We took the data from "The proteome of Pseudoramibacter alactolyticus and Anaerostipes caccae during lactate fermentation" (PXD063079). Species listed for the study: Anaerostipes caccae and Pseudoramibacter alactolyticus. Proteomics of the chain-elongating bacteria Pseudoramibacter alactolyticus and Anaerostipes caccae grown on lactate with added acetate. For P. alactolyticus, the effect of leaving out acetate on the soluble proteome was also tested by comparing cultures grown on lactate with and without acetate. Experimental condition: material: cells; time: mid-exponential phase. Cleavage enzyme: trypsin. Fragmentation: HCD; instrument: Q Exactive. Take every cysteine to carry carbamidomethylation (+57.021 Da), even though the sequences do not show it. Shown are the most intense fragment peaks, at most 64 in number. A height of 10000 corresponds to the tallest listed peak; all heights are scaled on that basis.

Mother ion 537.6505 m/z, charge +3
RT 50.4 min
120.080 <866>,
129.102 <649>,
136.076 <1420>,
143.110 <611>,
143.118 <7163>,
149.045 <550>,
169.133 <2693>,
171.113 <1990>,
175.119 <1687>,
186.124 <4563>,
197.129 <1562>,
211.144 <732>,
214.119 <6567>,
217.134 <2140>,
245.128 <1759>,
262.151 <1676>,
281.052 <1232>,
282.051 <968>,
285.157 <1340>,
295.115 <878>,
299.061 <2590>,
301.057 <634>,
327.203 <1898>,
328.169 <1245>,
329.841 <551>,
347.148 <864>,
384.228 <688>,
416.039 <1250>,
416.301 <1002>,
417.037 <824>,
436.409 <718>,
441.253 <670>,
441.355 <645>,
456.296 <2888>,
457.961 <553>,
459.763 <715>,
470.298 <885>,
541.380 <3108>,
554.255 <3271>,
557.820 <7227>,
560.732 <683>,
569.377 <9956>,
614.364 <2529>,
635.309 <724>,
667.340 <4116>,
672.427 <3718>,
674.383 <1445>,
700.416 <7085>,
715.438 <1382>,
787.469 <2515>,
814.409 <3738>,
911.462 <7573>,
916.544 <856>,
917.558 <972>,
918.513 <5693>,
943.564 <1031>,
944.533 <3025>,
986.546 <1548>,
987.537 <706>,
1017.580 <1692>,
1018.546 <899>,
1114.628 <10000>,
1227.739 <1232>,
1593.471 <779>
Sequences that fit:
1. AVNVLPVMIEEIRK (confidence 99%)
Modifications: none
Elemental formula: C72H127N19O20S
Calculated mass: 1609.9225 Da
Error: +4.4 ppm
Bond coverage: 9 of 13
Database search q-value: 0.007
Species: Anaerostipes caccae
Measured neutral mass: 1609.930 Da
Peptide ends: one end was not made by the enzyme
Residues whose order the peaks leave open: A1-V2, I12-K14
Annotation: 416.30 -> y3 | 674.38 -> y5 | 787.47 -> y6 | 918.51 -> y7 | 459.76 -> y7(2+) | 1017.58 -> y8 | 1114.63 -> y9 | 557.82 -> y9(2+) | 614.36 -> y10(2+) | 171.11 -> b2 | 285.16 -> b3 | 384.23 -> b4 | 129.10 -> y1-H2O | 143.12 -> a2 | 327.20 -> internal-NVL | 328.17 -> internal-PVM | 441.25 -> internal-LPVM